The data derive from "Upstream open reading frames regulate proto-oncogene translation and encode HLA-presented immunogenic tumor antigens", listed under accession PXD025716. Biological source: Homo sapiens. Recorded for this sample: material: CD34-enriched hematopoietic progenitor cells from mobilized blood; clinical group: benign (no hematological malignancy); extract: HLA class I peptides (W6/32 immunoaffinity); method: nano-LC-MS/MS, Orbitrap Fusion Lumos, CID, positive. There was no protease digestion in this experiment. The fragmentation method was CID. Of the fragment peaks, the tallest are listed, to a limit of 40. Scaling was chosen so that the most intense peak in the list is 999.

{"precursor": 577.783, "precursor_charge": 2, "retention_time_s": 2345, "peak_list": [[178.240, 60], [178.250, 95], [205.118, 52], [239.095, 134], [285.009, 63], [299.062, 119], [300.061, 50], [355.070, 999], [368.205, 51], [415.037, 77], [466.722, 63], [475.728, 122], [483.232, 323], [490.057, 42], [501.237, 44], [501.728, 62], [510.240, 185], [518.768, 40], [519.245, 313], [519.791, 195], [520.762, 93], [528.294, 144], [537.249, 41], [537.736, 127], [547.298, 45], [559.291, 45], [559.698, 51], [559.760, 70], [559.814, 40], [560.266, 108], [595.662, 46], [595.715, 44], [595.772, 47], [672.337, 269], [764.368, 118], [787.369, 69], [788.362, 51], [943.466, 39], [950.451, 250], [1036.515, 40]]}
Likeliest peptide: NPRDPPSWSV [99%]
PTMs: none
Explained intensity: 40%
Bonds covered: 7 of 9
Organism: Homo sapiens
Neutral mass: 1153.551 Da
Order not shown by the fragments: P5-S7
Marked peaks: 205.118 [y2], 368.205 [b3], 466.722 [b8-H2O++], 475.728 [b8++], 483.232 [b4], 510.240 [b9-H2O++], 519.245 [b9++], 520.762 [y9++], 672.337 [y6], 764.368 [b7], 787.369 [y7], 943.466 [y8], 950.451 [b8]